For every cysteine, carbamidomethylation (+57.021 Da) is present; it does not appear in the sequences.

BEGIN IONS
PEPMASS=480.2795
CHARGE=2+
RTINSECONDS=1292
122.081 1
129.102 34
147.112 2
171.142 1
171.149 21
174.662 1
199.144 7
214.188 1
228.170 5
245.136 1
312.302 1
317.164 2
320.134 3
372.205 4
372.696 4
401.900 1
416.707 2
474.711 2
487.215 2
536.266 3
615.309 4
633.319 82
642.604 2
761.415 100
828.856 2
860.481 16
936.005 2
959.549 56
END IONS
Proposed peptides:
  VVKPNTSSK (99%)
Chemical formula: C41H74N12O14
Monoisotopic mass: 958.5447 Da
Mass error: -0.3 ppm
Cleavages seen: 5 of 8
Protein: GPI ethanolamine phosphate transferase, stabilizing subunit (PIGF, Q07326)
Species: Homo sapiens
Precursor neutral mass: 958.544 Da
Residues whose order the peaks leave open: N5-S8
Annotated peaks: 147.112 [y1 +K]; 536.266 [y5]; 633.319 [y6 +P]; 317.164 [y6++]; 761.415 [y7 +K]; 860.481 [y8 +V]; 199.144 [b2 +VV]; 129.102 [y1-H2O]; 615.309 [y6-H2O]; 372.205 [y7-H2O++]; 372.696 [y7-NH3++]; 171.149 [a2]; 959.549 [precursor]; 228.170 [int VK]; 487.215 [int PNTSS]

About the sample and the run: The sample was obtained from Homo sapiens. Recorded for this sample: strain: Jurkat; material: cells; health: T-cell acute lymphoblastic leukemia; treatment: lysis with Triton X-100; dose: 0.113% (w/v); detergent concentration: high relative to critical micelle concentration; extract: HLA class I immunoprecipitation (W6/32); fraction: pooled even fractions. There was no protease digestion in this experiment. Tandem mass spectra were obtained on Orbitrap Fusion Lumos.